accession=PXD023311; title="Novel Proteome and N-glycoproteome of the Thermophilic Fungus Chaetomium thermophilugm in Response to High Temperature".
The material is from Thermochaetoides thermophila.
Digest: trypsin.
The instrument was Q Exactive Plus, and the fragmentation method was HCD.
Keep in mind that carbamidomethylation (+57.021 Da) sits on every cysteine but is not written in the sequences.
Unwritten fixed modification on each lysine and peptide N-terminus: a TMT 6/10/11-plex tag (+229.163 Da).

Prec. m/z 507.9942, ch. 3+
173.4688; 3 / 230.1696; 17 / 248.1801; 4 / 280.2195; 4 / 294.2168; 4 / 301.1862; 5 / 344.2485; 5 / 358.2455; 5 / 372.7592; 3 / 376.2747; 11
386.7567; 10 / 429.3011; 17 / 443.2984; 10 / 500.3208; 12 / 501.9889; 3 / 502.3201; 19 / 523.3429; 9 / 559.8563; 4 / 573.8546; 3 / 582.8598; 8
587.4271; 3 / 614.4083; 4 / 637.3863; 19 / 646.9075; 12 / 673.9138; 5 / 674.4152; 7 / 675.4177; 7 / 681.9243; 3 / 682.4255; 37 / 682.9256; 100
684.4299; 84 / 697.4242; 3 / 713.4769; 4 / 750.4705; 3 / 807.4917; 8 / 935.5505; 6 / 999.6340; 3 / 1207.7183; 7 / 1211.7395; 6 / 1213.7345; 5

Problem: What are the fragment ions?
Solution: 376.27 y1, 523.34 y2, 637.39 y3, 750.47 y4, 807.49 y5, 935.55 y6, 587.43 b1, 294.22 b1++, 358.25 b2++, 386.76 b3++, 443.30 b4++, 999.63 b5, 500.32 b5++, 573.85 b6++, 501.99 parent-H2O+++, 502.32 parent-NH3+++, 230.17 intact tag

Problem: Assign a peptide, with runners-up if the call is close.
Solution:
- KQGINFK - 99%

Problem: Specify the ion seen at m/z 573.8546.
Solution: The peak at m/z 573.8546 is the ion b6++, which here means the first 6 residues (KQGINF), charge 2+.

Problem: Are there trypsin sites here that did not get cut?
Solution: Missed sites: 1, after K1.

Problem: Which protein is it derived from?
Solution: Dihydrolipoamide dehydrogenase (CTHT_0048590, G0SB20, Chaetomium thermophilum), residues 264 to 270.